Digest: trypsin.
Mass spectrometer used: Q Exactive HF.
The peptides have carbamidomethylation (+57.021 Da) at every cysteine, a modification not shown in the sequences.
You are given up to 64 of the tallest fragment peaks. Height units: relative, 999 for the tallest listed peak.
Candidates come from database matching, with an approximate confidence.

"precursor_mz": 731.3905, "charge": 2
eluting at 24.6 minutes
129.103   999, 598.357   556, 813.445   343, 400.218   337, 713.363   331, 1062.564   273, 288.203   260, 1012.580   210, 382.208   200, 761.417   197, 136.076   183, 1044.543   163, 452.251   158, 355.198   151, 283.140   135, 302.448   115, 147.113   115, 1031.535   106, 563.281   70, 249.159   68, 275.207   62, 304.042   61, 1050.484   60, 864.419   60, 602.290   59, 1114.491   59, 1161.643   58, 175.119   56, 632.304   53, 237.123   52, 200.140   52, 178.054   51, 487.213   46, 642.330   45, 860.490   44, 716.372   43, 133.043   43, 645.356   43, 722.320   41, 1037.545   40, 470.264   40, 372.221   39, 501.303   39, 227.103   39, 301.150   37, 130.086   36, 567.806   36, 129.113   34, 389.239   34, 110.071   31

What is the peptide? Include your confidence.
GDKVW(ox)VYPPEKK (prob. 90%)

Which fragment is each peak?
129.103 [y1-H2O]; 130.086 [y1-NH3]; 136.076 [imm. Y]; 147.113 [y1]; 227.103 [int PE]; 275.207 [y2]; 283.140 [b3-H2O]; 301.150 [b3]; 355.198 [int PEK]; 372.221 [a4]; 382.208 [b4-H2O]; 400.218 [b4]; 452.251 [int PPEK]; 501.303 [y4]; 598.357 [y5]; 602.290 [b5]; 645.356 [y10²⁺]; 761.417 [y6]; 860.490 [y7]; 864.419 [b7]; 1044.543 [y8-H2O]; 1062.564 [y8]; 1161.643 [y9]

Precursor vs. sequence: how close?
+0.1 ppm, based on a calculated m/z of 731.3905.